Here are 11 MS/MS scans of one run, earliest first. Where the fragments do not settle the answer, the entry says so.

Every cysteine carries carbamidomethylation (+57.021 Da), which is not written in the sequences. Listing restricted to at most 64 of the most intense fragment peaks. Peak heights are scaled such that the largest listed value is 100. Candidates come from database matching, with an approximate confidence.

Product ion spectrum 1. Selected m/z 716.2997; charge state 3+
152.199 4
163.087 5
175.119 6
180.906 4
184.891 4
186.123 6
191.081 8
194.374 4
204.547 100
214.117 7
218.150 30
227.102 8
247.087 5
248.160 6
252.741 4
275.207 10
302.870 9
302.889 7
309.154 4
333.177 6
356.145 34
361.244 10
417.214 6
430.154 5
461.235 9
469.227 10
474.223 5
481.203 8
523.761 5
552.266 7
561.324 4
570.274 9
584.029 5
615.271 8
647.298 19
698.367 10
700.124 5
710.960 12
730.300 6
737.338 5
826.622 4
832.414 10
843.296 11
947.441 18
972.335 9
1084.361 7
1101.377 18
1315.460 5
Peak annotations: 218.150 -> y2+ | 647.298 -> y7+ | 1101.377 -> b10+ | 947.441 -> y10+ | 843.296 -> b8+ | 832.414 -> y9+ | 972.335 -> b9+ | 461.235 -> y5+ | 481.203 -> b5+ | 1084.361 -> b10-NH3+ | 333.177 -> y3+ | 186.123 -> b2+ | 474.223 -> y10++ | 1315.460 -> b12+ | 523.761 -> y11++
Peptide call: KGTGDCSDEEVDGKADGADAK with a sodium ion in place of a proton (+21.982 Da) (unlocalised), probability 0.90
Taxon: Mus musculus | Precursor neutral mass: 2145.877 Da

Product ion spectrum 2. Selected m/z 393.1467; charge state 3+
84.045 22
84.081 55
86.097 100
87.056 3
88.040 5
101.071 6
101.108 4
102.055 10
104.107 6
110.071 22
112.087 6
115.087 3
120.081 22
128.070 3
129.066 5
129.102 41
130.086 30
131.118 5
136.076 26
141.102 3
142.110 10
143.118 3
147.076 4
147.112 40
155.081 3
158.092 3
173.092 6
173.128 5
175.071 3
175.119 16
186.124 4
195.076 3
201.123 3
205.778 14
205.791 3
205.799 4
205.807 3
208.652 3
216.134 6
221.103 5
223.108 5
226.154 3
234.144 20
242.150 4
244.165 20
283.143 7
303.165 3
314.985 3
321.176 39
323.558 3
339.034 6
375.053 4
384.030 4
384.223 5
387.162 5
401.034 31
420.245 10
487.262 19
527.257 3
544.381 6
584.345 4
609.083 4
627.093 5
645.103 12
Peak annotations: 86.097 -> immonium L/I | 84.081 -> immonium K-NH3 | 129.102 -> y1-H2O+ | 147.112 -> y1+ | 321.176 -> y3+ | 401.034 -> b3+ | 130.086 -> y1-NH3+ | 84.045 -> immonium E-H2O | 234.144 -> y2+ | 645.103 -> b5+ | 102.055 -> immonium E | 420.245 -> y4+ | 216.134 -> y2-H2O+ | 88.040 -> immonium D | 627.093 -> b5-H2O+ | 101.108 -> immonium K | 303.165 -> y3-H2O+
Peptide call: AEM[Oxidation]EDLVSSK with an iron(III) ion in place of three protons (+52.911 Da) (unlocalised), probability 0.90
Taxon: Mus musculus | Precursor neutral mass: 1176.418 Da

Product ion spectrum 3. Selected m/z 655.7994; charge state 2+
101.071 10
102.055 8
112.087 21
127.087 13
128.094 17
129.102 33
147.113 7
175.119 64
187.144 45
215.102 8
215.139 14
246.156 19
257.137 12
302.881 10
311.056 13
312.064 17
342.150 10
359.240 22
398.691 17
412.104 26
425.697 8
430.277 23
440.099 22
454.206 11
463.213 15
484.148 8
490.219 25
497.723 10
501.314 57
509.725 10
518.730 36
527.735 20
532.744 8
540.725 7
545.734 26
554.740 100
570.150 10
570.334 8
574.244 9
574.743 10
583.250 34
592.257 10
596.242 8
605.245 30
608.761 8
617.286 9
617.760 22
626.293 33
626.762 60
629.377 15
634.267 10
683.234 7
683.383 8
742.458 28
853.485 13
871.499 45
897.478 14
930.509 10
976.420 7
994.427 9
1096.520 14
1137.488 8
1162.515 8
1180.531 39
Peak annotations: 175.119 -> y1+ | 501.314 -> y5+ | 871.499 -> y8+ | 742.458 -> y7+ | 412.104 -> a3+ | 430.277 -> y4+ | 359.240 -> y3+ | 440.099 -> b3+ | 112.087 -> immonium R-NH3 | 246.156 -> y2+ | 629.377 -> y6+ | 311.056 -> b2+ | 853.485 -> y8-H2O+ | 101.071 -> immonium Q | 102.055 -> immonium E
Peptide call: KEEELQAALAR with an iron(III) ion in place of three protons (+52.911 Da); the site is not settled, probability 0.90
Precursor neutral mass: 1309.584 Da

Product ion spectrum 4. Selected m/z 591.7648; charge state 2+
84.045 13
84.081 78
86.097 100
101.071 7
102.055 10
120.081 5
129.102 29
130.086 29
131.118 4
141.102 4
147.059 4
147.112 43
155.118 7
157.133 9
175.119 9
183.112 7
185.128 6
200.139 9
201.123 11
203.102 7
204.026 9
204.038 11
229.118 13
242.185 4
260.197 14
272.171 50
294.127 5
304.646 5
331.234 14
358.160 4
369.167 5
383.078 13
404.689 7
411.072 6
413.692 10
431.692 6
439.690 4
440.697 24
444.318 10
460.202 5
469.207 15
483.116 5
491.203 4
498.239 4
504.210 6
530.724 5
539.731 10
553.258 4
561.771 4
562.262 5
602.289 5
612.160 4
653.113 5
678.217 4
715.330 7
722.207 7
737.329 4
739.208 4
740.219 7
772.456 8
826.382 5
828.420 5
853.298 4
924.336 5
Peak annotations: 86.097 -> immonium L/I | 84.081 -> immonium K-NH3 | 147.112 -> y1+ | 129.102 -> y1-H2O+ | 130.086 -> y1-NH3+ | 260.197 -> y2+ | 331.234 -> y3+ | 84.045 -> immonium E-H2O | 229.118 -> b2+ | 383.078 -> a3+ | 201.123 -> a2+ | 102.055 -> immonium E | 444.318 -> y4+ | 772.456 -> y7+ | 101.071 -> immonium Q | 411.072 -> b3+ | 242.185 -> y2-H2O+ | 739.208 -> b6+
Peptide call: LDEAEQLALK plus an iron(III) ion in place of three protons (+52.911 Da), site not determined, probability 0.45; LDEAEQIALK, carrying an iron(III) ion in place of three protons (+52.911 Da) at an undetermined site, probability 0.45
The sequence fits with Ile and with Leu.
Precursor neutral mass: 1181.515 Da

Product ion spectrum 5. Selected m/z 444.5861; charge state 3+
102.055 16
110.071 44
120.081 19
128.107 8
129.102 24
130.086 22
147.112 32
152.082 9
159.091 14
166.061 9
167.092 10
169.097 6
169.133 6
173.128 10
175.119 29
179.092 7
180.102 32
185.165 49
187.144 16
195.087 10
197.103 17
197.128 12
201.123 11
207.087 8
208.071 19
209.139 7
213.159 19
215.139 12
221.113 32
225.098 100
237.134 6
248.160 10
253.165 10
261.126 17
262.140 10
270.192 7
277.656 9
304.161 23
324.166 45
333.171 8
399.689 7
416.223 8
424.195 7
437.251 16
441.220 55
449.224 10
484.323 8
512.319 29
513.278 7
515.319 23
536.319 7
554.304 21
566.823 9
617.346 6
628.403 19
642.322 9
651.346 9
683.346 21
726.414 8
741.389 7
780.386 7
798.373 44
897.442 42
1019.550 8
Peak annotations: 147.112 -> y1+ | 512.319 -> b4+ | 129.102 -> y1-H2O+ | 130.086 -> y1-NH3+ | 102.055 -> immonium E | 253.165 -> b2-NH3+ | 726.414 -> b6+ | 484.323 -> a4+ | 270.192 -> b2+
Peptide call: LRLEVN[Deamidated]M[Oxidation]QALK, probability 0.40; LRLEVNM[Oxidation]Q[Deamidated]ALK, probability 0.05
The peaks do not settle the modification site.
Precursor neutral mass: 1330.736 Da

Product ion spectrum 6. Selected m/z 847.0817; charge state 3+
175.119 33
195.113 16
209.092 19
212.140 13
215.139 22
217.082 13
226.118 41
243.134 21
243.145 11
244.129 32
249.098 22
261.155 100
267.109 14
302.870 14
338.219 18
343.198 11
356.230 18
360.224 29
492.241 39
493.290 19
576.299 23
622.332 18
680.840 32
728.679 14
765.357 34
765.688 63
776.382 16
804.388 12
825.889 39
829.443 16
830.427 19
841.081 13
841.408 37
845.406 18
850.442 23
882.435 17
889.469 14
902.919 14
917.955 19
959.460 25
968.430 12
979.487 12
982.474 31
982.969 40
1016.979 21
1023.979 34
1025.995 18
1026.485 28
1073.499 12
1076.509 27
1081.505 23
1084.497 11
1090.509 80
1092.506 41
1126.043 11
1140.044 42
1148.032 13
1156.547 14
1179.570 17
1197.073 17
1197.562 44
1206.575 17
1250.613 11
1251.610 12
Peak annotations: 261.155 -> y2+ | 1090.509 -> b19++ | 1197.562 -> y21-NH3++ | 1140.044 -> b20++ | 1092.506 -> y19++ | 982.969 -> b17++ 13C | 825.889 -> b14++ | 841.408 -> precursor-NH3+++ | 1023.979 -> y18++ | 244.129 -> y2-NH3+ | 680.840 -> y12++ | 982.474 -> b17++ | 360.224 -> y3+ | 959.460 -> y17++ | 850.442 -> b7+ | 576.299 -> y5+ | 1081.505 -> b19-H2O++ | 249.098 -> internal HE-H2O | 215.139 -> internal EL-CO | 243.134 -> internal EL | 1016.979 -> b18-H2O++ | 917.955 -> b16++ | 493.290 -> b4+ | 356.230 -> b3+ | 338.219 -> b3-H2O+ | 1025.995 -> b18++ | 622.332 -> b5+ | 845.406 -> y15++ | 1197.073 -> b21++ | 882.435 -> b15++ | 1179.570 -> b10+ | 776.382 -> y7+ | 728.679 -> y19+++ | 902.919 -> y16++ | 889.469 -> y8+ | 267.109 -> internal HE | 1156.547 -> y20++ | 217.082 -> internal ES | 1148.032 -> y20-NH3++ | 841.081 -> precursor-H2O+++ | 804.388 -> y21+++ | 979.487 -> b8+ | 343.198 -> y3-NH3+ | 243.145 -> y2-H2O+
Peptide call: KVQHELDEAEERADIAESQ[Deamidated]VNK, probability 0.95
Molecular formula: C105H171N31O42 | Precursor neutral mass: 2538.223 Da | Order not shown by the fragments: A9-E10, E11-D14

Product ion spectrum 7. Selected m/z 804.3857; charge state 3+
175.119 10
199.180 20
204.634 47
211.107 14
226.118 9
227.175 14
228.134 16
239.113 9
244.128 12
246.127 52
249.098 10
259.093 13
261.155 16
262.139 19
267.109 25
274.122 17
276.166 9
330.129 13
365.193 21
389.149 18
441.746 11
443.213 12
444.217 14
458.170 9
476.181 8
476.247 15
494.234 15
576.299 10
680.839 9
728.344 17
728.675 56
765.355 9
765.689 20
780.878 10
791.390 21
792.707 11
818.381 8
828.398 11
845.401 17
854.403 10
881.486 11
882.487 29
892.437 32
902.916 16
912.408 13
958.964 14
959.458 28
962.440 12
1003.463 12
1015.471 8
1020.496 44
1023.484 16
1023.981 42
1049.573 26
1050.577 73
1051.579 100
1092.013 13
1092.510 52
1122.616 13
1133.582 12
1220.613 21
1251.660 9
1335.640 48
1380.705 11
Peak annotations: 728.675 -> y19+++ | 1092.510 -> y19++ | 1023.981 -> y18++ | 959.458 -> y17++ | 365.193 -> b3+ | 845.401 -> y15++ | 902.916 -> y16++ | 228.134 -> b2+ | 261.155 -> y2+ | 494.234 -> b4+ | 211.107 -> b2-NH3+ | 330.129 -> internal EAE | 244.128 -> y2-NH3+ | 576.299 -> y5+ | 780.878 -> y14++ | 680.839 -> y12++ | 1015.471 -> y18-NH3++ | 818.381 -> b14++
Peptide call: VQHELDEAEERADIAESQ[Deamidated]VNK, probability 0.50; VQHELDEAEERADIAESQVN[Deamidated]K, probability 0.45
The peaks do not settle the modification site.
Precursor neutral mass: 2410.135 Da

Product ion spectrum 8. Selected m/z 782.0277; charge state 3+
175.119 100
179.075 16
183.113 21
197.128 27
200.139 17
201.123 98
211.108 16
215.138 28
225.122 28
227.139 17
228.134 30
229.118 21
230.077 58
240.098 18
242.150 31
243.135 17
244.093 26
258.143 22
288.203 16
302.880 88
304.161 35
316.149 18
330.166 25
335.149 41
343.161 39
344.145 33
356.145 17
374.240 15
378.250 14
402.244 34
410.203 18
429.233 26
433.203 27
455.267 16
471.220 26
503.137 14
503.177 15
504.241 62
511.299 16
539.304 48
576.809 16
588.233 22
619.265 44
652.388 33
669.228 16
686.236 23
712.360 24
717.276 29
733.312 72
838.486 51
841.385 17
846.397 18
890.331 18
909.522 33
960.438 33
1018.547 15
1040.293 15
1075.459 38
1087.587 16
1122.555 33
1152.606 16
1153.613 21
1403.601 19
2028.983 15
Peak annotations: 175.119 -> y1+ | 733.312 -> y6+ | 504.241 -> y4+ | 230.077 -> b2+ | 619.265 -> y5+ | 343.161 -> b3+ | 1075.459 -> y9+ | 304.161 -> y2+ | 960.438 -> y8+ | 433.203 -> y3+ | 471.220 -> b4+ | 712.360 -> b6+ | 1403.601 -> y12+ | 846.397 -> y7+
Peptide call: NDLQLQVQ[Deamidated]AEQDNLNDAEER via the M+1 peak, probability 0.85
Molecular formula: C94H151N29O41 | Taxon: Mus musculus | Precursor neutral mass: 2343.061 Da (M+1 peak) | Order not shown by the fragments: N1-D2, L5-Q6, V7-Q8, A9-Q11

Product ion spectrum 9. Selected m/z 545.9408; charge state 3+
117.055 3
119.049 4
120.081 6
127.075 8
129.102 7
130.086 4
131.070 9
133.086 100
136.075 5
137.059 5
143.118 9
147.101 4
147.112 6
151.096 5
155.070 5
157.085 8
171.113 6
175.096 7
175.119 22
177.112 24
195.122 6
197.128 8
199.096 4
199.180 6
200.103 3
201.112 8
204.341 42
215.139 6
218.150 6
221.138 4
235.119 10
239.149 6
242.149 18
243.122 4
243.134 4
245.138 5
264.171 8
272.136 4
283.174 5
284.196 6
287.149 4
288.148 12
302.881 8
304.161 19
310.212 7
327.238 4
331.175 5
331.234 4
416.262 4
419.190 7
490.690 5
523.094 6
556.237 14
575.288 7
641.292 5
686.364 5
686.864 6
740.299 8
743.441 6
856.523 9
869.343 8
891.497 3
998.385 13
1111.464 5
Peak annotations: 175.119 -> y1+ | 242.149 -> b3+ | 556.237 -> y8++ | 998.385 -> y7+ | 740.299 -> y5+ | 869.343 -> y6+ | 1111.464 -> y8+ | 641.292 -> y10++ | 490.690 -> y7-H2O++
Peptide call: AGLLGILEELRDQR + an iron(III) ion in place of three protons (+52.911 Da) (site open), probability 0.90
Taxon: Mus musculus | Precursor neutral mass: 1634.801 Da

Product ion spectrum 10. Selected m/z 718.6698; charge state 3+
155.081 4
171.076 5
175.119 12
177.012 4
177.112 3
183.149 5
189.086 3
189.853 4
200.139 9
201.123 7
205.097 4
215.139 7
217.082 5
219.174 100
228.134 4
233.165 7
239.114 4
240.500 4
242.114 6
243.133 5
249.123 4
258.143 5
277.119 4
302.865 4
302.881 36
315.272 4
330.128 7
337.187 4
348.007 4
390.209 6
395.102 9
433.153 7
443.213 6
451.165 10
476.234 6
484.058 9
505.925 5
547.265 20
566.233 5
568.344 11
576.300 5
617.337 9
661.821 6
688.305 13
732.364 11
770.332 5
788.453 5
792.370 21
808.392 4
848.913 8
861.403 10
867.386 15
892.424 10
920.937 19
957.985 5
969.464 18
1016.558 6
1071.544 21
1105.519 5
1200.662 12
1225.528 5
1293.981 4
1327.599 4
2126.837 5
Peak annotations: 792.370 -> y13++ | 1071.544 -> y9+ | 920.937 -> y16++ | 969.464 -> y17++ | 175.119 -> y1+ | 732.364 -> y6+ | 861.403 -> y7+ | 892.424 -> y15++ | 617.337 -> y5+ | 848.913 -> y14++ | 242.114 -> internal PGS | 390.209 -> y3+ | 217.082 -> b2+ | 258.143 -> internal GSI | 189.086 -> a2+
Peptide call: TDPGSIFDIDPLEDNIQSR + a sodium ion in place of a proton (+21.982 Da) (site open), probability 0.90
Taxon: Mus musculus | Precursor neutral mass: 2152.988 Da

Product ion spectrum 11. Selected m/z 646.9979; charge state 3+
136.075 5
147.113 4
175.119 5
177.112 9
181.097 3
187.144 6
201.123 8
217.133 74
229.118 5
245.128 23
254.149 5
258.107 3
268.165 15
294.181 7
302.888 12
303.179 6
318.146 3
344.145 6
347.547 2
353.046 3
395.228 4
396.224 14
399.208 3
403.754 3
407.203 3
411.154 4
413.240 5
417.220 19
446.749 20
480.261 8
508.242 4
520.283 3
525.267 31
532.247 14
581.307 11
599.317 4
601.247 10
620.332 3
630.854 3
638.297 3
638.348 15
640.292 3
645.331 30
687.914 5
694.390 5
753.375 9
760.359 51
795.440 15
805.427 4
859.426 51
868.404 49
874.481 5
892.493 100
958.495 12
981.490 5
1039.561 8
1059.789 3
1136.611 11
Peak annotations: 859.426 -> y7+ | 760.359 -> y6+ | 868.404 -> b7+ | 525.267 -> b4+ | 645.331 -> y5+ | 417.220 -> y3+ | 268.165 -> b2+ | 638.348 -> b5+ | 396.224 -> b3+ | 532.247 -> y4+ | 958.495 -> y8+ | 753.375 -> b6+ | 201.123 -> internal LD-CO | 344.145 -> internal LDD | 303.179 -> y2+ | 175.119 -> y1+ | 981.490 -> b8+ | 229.118 -> internal LD | 508.242 -> b4-NH3+ | 258.107 -> internal QE | 399.208 -> y3-H2O+
Peptide call: [Delta:H(2)C(2)]-LQQELDDLVVDLDNQR, probability 0.90
Taxon: Mus musculus | Precursor neutral mass: 1937.972 Da | Order not shown by the fragments: L1-Q2

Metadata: Sample organism: Mus musculus. Experimental condition: treatment: IgG control pull-down. Protease for the digest: trypsin. Fragmentation was carried out by HCD, with Q Exactive as the instrument.